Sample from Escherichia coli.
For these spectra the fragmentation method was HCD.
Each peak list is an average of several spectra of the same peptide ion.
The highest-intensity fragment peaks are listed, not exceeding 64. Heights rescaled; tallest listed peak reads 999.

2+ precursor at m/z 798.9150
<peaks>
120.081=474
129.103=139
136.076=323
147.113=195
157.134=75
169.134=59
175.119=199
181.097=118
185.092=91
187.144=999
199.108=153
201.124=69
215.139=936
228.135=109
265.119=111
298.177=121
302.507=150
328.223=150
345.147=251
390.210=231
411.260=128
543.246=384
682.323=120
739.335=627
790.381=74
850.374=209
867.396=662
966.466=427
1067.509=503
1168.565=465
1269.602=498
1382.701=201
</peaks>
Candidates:
1. TLLTTTVQGYEGTGR - 0.99
PTMs: none
Calculated mass: 1595.8155 Da
Backbone bonds with an ion: 10 of 14
Residues whose order the peaks leave open: T1-L2, Y10-E11, G12-G14
Peak assignments: {"y1": 175.119, "y4": 390.210, "y6": 682.323, "y7": 739.335, "y8": 867.396, "y9": 966.466, "y10": 1067.509, "y11": 1168.565, "y12": 1269.602, "y13": 1382.701, "b2": 215.139, "b3": 328.223, "y8-17": 850.374, "b4-18": 411.260, "a2": 187.144, "internal TV": 201.124, "internal VQ": 228.135, "imm Y": 136.076}